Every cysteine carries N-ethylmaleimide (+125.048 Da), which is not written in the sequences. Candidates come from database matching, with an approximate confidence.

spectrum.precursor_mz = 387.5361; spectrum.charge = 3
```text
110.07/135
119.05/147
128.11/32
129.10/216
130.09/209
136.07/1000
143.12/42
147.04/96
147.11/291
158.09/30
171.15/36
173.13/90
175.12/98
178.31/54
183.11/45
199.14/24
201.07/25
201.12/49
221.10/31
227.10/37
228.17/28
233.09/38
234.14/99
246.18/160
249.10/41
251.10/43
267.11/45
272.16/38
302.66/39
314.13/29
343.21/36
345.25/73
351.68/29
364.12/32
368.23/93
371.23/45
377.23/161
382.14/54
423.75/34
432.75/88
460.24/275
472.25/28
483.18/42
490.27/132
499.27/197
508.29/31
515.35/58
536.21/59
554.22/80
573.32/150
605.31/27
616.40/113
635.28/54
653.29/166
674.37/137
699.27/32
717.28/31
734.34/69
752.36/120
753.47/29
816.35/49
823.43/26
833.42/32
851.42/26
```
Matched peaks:
mz,ion
147.11,y1
246.18,y2
345.25,y3
173.13,y3^2
515.35,y5
616.40,y6
753.47,y7
377.23,y7^2
499.27,y9^2
717.28,b6
816.35,b7
129.10,y1-H2O
130.09,y1-NH3
228.17,y2-H2O
368.23,y7-H2O^2
432.75,y8-H2O^2
490.27,y9-H2O^2
699.27,b6-H2O
251.10,a2
171.15,VV-CO internal
199.14,VV internal
249.10,EH-H2O internal
267.11,EH internal
364.12,DEH-H2O internal
371.23,TAVV internal
382.14,DEH internal
483.18,DEHT internal
110.07,imm H
136.07,imm Y
Possible peptides:
- YDEHTAVVVK, probability 0.99
Molecular formula: C52H81N13O17 | Error: -0.7 ppm | Cleavages seen: 8 of 9 | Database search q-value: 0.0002 | Precursor neutral mass: 1159.586 Da | Residues the ladder does not order: D2-E3

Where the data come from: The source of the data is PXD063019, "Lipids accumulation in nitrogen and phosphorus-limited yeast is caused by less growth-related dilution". The study's record names Yarrowia lipolytica and Rhodotorula toruloides. Conditions of this sample: strain: IFO0880; material: cells; method: label-free data-dependent acquisition, Orbitrap Fusion Lumos. The digesting enzyme was trypsin. Fragmentation by HCD.